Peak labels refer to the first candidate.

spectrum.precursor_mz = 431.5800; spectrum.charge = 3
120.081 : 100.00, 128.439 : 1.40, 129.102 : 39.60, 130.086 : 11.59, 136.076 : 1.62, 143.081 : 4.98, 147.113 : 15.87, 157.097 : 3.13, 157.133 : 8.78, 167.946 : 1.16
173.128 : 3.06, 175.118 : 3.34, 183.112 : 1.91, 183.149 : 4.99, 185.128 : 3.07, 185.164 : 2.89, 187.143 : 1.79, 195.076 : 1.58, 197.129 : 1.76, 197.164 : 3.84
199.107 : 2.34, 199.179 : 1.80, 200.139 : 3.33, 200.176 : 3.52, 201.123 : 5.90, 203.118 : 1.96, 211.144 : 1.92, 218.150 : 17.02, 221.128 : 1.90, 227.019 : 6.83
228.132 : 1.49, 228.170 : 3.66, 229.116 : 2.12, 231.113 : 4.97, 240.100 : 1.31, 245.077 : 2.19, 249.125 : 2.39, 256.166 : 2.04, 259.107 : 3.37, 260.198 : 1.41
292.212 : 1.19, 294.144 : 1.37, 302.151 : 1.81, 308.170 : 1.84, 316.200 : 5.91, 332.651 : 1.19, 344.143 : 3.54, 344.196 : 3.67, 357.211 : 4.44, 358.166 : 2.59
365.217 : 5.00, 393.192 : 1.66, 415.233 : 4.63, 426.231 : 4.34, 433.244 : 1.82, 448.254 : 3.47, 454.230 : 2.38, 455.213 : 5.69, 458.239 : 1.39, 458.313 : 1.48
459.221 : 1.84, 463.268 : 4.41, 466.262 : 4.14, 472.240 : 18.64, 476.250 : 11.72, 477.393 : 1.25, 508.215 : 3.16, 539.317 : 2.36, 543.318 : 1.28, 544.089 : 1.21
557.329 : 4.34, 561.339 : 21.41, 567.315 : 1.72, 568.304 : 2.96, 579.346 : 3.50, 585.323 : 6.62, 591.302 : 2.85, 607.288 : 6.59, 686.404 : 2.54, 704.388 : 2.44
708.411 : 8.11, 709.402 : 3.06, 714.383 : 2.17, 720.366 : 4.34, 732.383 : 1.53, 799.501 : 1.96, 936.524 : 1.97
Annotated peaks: 120.081 is F immonium | 129.102 is y1-H2O | 130.086 is y1-NH3 | 147.113 is y1 | 183.112 is y3++ | 197.129 is LT(-18.01) internal | 200.139 is y2-H2O | 200.176 is a2 | 201.123 is y2-NH3 | 203.118 is T(-18.01)F-CO internal | 211.144 is b2-NH3 | 218.150 is y2 | 228.170 is b2 | 229.116 is VE internal | 231.113 is T(-18.01)F internal | 245.077 is ED internal | 302.151 is T(-18.01)FA internal | 344.143 is VED internal | 344.196 is FLT(-18.01) internal | 357.211 is b3 | 365.217 is y3 | 415.233 is LT(-18.01)FA internal | 448.254 is y4 | 454.230 is b4-H2O | 455.213 is b4-NH3 | 472.240 is b4 | 557.329 is a5 | 561.339 is y5 | 567.315 is b5-H2O | 568.304 is b5-NH3 | 585.323 is b5 | 708.411 is y6 | 714.383 is b6-H2O | 732.383 is b6 | 936.524 is y8
Best candidate: KVEDLFLT(-18.01)FAK, 0.65

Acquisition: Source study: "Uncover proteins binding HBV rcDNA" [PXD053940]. The sample is from Homo sapiens. Recorded for this sample: strain: HepG2-NTCP-K7; material: cell extract; time: 5 min; extract: streptavidin bead pull-down, urea elution. Protease for the digest: trypsin. The instrument in this experiment was Orbitrap Exploris 480; ions were fragmented by HCD.